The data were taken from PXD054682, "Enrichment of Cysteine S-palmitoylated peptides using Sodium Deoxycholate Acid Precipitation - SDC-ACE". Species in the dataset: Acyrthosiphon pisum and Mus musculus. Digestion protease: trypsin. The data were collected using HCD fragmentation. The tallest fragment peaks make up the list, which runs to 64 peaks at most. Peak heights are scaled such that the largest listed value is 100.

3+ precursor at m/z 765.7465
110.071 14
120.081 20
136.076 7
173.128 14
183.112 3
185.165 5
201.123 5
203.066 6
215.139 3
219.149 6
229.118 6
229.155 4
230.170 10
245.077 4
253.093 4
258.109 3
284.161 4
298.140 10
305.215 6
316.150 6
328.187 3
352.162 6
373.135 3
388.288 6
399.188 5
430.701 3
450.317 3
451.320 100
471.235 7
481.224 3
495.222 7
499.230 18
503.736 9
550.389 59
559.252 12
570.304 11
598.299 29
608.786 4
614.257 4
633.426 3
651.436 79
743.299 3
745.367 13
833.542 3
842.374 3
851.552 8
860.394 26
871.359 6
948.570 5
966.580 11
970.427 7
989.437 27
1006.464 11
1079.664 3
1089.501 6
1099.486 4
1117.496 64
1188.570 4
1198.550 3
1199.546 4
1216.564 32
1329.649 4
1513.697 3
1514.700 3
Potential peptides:
1. FVDHVFDEQVIDSLTVK(+304.21): near certain, 99%
Mods: a TMTpro tag on K17
Molecular formula: C99[13C]7H164N22[15N]2O32
Mass error: +2.5 ppm
Bonds covered: 12 of 16
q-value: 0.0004
Organism: Mus musculus
Fragment assignments:
m/z 110.071: imm(H)
m/z 120.081: imm(F)
m/z 173.128: int. SL-CO
m/z 183.112: int. SL-H2O
m/z 201.123: int. SL
m/z 203.066: int. DS
m/z 215.139: int. LT
m/z 219.149: a2
m/z 229.118: int. ID
m/z 245.077: int. DE
m/z 253.093: int. DH
m/z 258.109: int. EQ
m/z 298.140: int. IDS-H2O
m/z 305.215: intact tag
m/z 316.150: int. IDS
m/z 328.187: int. VID
m/z 352.162: int. VDH
m/z 373.135: int. DEQ
m/z 430.701: b7^2+
m/z 451.320: y1
m/z 471.235: a4
m/z 481.224: b4-H2O
m/z 495.222: b8^2+
m/z 499.230: b4
m/z 550.389: y2
m/z 559.252: b9^2+
m/z 570.304: a5
m/z 598.299: b5
m/z 608.786: b10^2+
m/z 633.426: y3-H2O
m/z 651.436: y3
m/z 745.367: b6
m/z 833.542: y5-H2O
m/z 851.552: y5
m/z 860.394: b7
m/z 948.570: y6-H2O
m/z 966.580: y6
m/z 989.437: b8
m/z 1079.664: y7
m/z 1089.501: a9
m/z 1099.486: b9-H2O
m/z 1117.496: b9
m/z 1188.570: a10
m/z 1198.550: b10-H2O
m/z 1199.546: b10-NH3
m/z 1216.564: b10
m/z 1329.649: b11
m/z 1513.697: b13-H2O
m/z 1514.700: b13-H2O 13C